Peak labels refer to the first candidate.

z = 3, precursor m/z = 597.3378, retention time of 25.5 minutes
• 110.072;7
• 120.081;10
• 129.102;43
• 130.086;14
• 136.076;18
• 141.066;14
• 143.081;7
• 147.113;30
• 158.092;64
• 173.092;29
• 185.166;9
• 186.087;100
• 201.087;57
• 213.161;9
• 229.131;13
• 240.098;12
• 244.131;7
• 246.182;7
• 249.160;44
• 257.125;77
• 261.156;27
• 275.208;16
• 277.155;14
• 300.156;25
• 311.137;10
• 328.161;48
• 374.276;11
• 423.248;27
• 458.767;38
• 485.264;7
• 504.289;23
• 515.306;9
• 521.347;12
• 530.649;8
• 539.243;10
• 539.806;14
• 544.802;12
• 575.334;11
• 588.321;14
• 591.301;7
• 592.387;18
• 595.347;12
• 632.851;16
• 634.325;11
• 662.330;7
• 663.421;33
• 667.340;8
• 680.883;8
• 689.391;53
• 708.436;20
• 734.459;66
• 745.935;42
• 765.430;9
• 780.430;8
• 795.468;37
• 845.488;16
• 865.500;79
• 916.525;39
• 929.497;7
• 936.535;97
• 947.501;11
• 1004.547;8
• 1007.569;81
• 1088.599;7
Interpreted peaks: 201.087 [b2+], 689.391 [y11++], 129.102 [y1-H2O+], 745.935 [y12++], 795.468 [y13++], 147.113 [y1+], 173.092 [a2+], 261.156 [y2+], 300.156 [b3+], 136.076 [imm. Y], 632.851 [y10++], 130.086 [y1-NH3+], 575.334 [y9++], 539.243 [y4+], 765.430 [b13++], 667.340 [y5+], 780.430 [y6+], 1004.547 [y8-NH3+], 680.883 [y11-NH3++], 530.649 [y13+++], 244.131 [y2-NH3+]
Peptide candidates: {"AEVIIDKQLLKYDNK": "90%"}
Elemental formula: C81H136N20O25
Theoretical neutral mass: 1788.9985 Da
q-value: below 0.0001
Protein match: TPR domain protein (Celly_0800, F0RCF5)
Probable co-eluting peptide: NAAAMAAAFVKK, charge 2, m/z 596.83; its peaks: 186.087 [b2+], 257.125 [b3+], 275.208 [y2+], 328.161 [b4+], 374.276 [y3+], 521.347 [y4+], 663.421 [y6+], 734.459 [y7+], 865.500 [y8+], 936.535 [y9+], 1007.569 [y10+]

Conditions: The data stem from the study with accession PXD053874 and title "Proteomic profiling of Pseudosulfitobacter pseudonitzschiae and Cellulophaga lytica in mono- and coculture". The study's record names Cellulophaga lytica and Pseudosulfitobacter pseudonitzschiae. Recorded for this sample: material: cells from agar colonies; medium: RMAR agar (1.2% agar). For digestion, trypsin was used. For these measurements the instrument was Orbitrap Exploris 480 and fragmentation was done by HCD.